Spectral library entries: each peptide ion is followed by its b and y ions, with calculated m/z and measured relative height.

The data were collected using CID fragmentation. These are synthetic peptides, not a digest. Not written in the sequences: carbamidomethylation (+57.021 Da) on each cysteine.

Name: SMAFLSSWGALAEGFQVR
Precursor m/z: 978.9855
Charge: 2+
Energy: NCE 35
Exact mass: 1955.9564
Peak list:
274.187; 1 (y2)
290.117; 2 (b3)
402.246; 20 (y3)
437.185; 3 (b4)
524.283; 1 (y10^2)
549.314; 16 (y4)
550.269; 11 (b5)
606.336; 81 (y5)
617.322; 1 (y11^2)
637.301; 5 (b6)
704.354; 1 (y13^2)
724.333; 11 (b7)
735.378; 74 (y6)
806.416; 86 (y7)
834.431; 8 (y15^2)
869.949; 3 (y16^2)
910.413; 15 (b8)
919.500; 45 (y8)
935.469; 3 (y17^2)
967.434; 5 (b9)
990.537; 26 (y9)
1038.471; 12 (b10)
1047.558; 100 (y10)
1151.555; 21 (b11)
1222.593; 21 (b12)
1233.637; 32 (y11)
1320.670; 24 (y12)
1351.635; 22 (b13)
1407.702; 30 (y13)
1408.657; 32 (b14)
1520.786; 8 (y14)
1555.725; 10 (b15)
1667.854; 1 (y15)
1683.784; 6 (b16)
1782.852; 8 (b17)

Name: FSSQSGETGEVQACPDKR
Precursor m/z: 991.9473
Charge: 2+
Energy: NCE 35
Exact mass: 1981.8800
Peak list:
303.214; 61 (y2)
322.140; 1 (b3)
418.241; 1 (y3)
450.198; 2 (b4)
515.294; 52 (y4)
537.230; 3 (b5)
580.280; 2 (y10^2)
594.252; 3 (b6)
630.804; 2 (y11^2)
675.324; 63 (y5)
695.325; 5 (y12^2)
723.294; 12 (b7)
746.361; 61 (y6)
767.352; 31 (y14^2)
824.342; 12 (b8)
831.381; 11 (y15^2)
874.420; 100 (y7)
874.897; 100 (y16^2)
881.364; 3 (b9)
904.891; 1 (b17^2)
918.413; 18 (y17^2)
973.488; 84 (y8)
1010.406; 7 (b10)
1102.531; 22 (y9)
1109.475; 16 (b11)
1159.552; 70 (y10)
1237.533; 14 (b12)
1260.600; 76 (y11)
1308.570; 14 (b13)
1389.643; 11 (y12)
1446.664; 27 (y13)
1468.601; 16 (b14)
1533.696; 25 (y14)
1680.681; 41 (b16)
1808.776; 6 (b17)

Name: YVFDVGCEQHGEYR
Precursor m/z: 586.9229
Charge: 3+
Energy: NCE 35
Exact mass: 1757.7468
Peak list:
175.119; 1 (y1)
234.116; 1 (y3^2)
263.139; 11 (b2)
331.156; 1 (y5^2)
338.182; 2 (y2)
395.186; 1 (y6^2)
410.207; 1 (b3)
459.707; 1 (y7^2)
524.246; 1 (y4)
525.234; 3 (b4)
539.722; 1 (y8^2)
568.233; 15 (y9^2)
617.767; 7 (y10^2)
618.261; 7 (b10^2)
624.303; 3 (b5)
646.772; 1 (b11^2)
661.305; 1 (y5)
675.281; 9 (y11^2)
681.324; 1 (b6)
711.293; 1 (b12^2)
748.815; 100 (y12^2)
789.364; 1 (y6)
792.825; 1 (b13^2)
798.349; 3 (y13^2)
841.355; 1 (b7)
970.398; 1 (b8)
1135.458; 1 (y9)

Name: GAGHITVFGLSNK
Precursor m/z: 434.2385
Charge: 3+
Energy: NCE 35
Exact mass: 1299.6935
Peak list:
129.066; 2 (b2)
131.081; 1 (y2^2)
147.113; 2 (y1)
231.140; 8 (y4^2)
259.650; 15 (y5^2)
261.156; 28 (y2)
269.143; 3 (b6^2)
318.677; 25 (b7^2)
323.146; 1 (b4)
333.184; 100 (y6^2)
348.188; 59 (y3)
392.211; 66 (b8^2)
420.722; 28 (b9^2)
461.272; 22 (y4)
477.264; 52 (b10^2)
489.785; 2 (y9^2)
518.293; 92 (y5)
520.780; 85 (b11^2)
537.278; 21 (b6)
577.801; 2 (b12^2)
586.825; 22 (y11^2)
622.343; 1 (y12^2)
636.346; 61 (b7)
665.362; 36 (y6)
764.430; 3 (y7)
783.415; 8 (b8)
840.436; 8 (b9)
953.520; 1 (b10)
1040.552; 1 (b11)

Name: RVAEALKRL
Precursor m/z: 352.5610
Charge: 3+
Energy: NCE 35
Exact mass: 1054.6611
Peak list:
132.102; 1 (y1)
164.111; 1 (b3^2)
208.653; 3 (y3^2)
228.632; 2 (b4^2)
256.177; 4 (b2)
264.150; 1 (b5^2)
265.195; 15 (y4^2)
288.203; 9 (y2)
300.713; 100 (y5^2)
320.692; 1 (b6^2)
327.214; 14 (b3)
365.235; 1 (y6^2)
384.740; 1 (b7^2)
400.753; 2 (y7^2)
416.298; 56 (y3)
450.287; 2 (y8^2)
456.257; 59 (b4)
462.791; 6 (b8^2)
527.294; 34 (b5)
529.382; 18 (y4)
600.419; 6 (y5)
640.378; 4 (b6)
729.462; 1 (y6)
768.473; 1 (b7)
800.499; 1 (y7)
899.567; 1 (y8)

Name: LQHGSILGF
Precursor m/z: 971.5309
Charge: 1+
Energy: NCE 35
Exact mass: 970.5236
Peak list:
336.192; 1 (y3)
379.209; 4 (b3)
436.230; 3 (b4)
449.276; 3 (y4)
523.262; 7 (b5)
536.308; 3 (y5)
593.329; 5 (y6)
636.346; 45 (b6)
730.388; 58 (y7)
749.430; 85 (b7)
806.452; 100 (b8)
858.447; 1 (y8)

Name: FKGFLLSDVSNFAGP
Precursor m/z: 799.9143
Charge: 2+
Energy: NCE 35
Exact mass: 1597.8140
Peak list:
244.129; 4 (y3)
276.171; 5 (b2)
333.192; 5 (b3)
391.198; 8 (y4)
397.234; 1 (b7^2)
480.261; 7 (b4)
504.282; 1 (b9^2)
505.241; 5 (y5)
592.273; 26 (y6)
593.345; 30 (b5)
604.819; 6 (b11^2)
678.353; 11 (b12^2)
691.341; 29 (y7)
706.429; 88 (b6)
713.872; 46 (b13^2)
726.380; 1 (y14^2)
742.383; 41 (b14^2)
793.461; 5 (b7)
806.368; 1 (y8)
893.400; 42 (y9)
908.488; 30 (b8)
1006.484; 25 (y10)
1007.556; 82 (b9)
1094.588; 22 (b10)
1119.568; 12 (y11)
1208.631; 25 (b11)
1266.636; 2 (y12)
1323.658; 9 (y13)
1355.699; 46 (b12)
1426.737; 100 (b13)
1483.758; 27 (b14)

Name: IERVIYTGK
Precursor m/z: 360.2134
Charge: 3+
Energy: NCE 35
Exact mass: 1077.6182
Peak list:
102.571; 1 (y2^2)
147.113; 1 (y1)
153.095; 1 (y3^2)
200.121; 1 (b3^2)
204.134; 2 (y2)
234.626; 4 (y4^2)
243.134; 3 (b2)
249.655; 3 (b4^2)
291.168; 1 (y5^2)
305.182; 9 (y3)
306.197; 11 (b5^2)
387.729; 1 (b6^2)
399.235; 1 (b3)
418.753; 27 (y7^2)
438.253; 1 (b7^2)
466.764; 2 (b8^2)
468.245; 28 (y4)
483.274; 100 (y8^2)
498.303; 9 (b4)
581.329; 2 (y5)
611.388; 5 (b5)
680.398; 1 (y6)
774.451; 1 (b6)
875.499; 1 (b7)

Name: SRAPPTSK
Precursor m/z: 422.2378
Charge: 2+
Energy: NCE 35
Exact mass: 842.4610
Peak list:
147.113; 21 (y1)
234.145; 5 (y2)
244.140; 21 (b2)
255.145; 3 (b5^2)
265.153; 2 (y5^2)
305.669; 2 (b6^2)
315.178; 13 (b3)
335.193; 14 (y3)
349.185; 100 (b7^2)
378.722; 26 (y7^2)
412.230; 11 (b4)
432.245; 2 (y4)
509.283; 8 (b5)
529.298; 15 (y5)
600.335; 57 (y6)
610.331; 3 (b6)
697.363; 30 (b7)
756.436; 8 (y7)

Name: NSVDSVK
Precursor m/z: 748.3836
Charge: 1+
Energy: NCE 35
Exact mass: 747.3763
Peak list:
246.181; 17 (y2)
301.151; 19 (b3)
333.213; 100 (y3)
416.178; 56 (b4)
448.240; 38 (y4)
503.210; 61 (b5)
547.309; 43 (y5)
602.278; 92 (b6)
634.341; 47 (y6)

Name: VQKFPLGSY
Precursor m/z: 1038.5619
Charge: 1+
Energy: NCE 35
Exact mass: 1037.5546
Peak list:
326.135; 1 (y3)
356.229; 8 (b3)
439.219; 2 (y4)
503.298; 67 (b4)
536.271; 100 (y5)
600.350; 2 (b5)
683.340; 68 (y6)
713.434; 17 (b6)
770.456; 14 (b7)
811.435; 55 (y7)
857.488; 33 (b8)
939.493; 2 (y8)

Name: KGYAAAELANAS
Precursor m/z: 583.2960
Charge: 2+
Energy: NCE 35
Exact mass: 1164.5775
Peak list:
177.087; 1 (y2)
186.124; 1 (b2)
291.130; 2 (y3)
346.174; 1 (b7^2)
349.187; 1 (b3)
362.167; 2 (y4)
402.716; 1 (b8^2)
420.224; 2 (b4)
438.235; 3 (b9^2)
475.251; 3 (y5)
491.261; 4 (b5)
495.256; 20 (b10^2)
530.775; 100 (b11^2)
562.298; 5 (b6)
604.294; 2 (y6)
675.331; 2 (y7)
691.341; 7 (b7)
746.368; 1 (y8)
804.425; 10 (b8)
817.405; 1 (y9)
875.462; 11 (b9)
980.468; 1 (y10)
989.505; 10 (b10)
1037.490; 1 (y11)
1060.542; 1 (b11)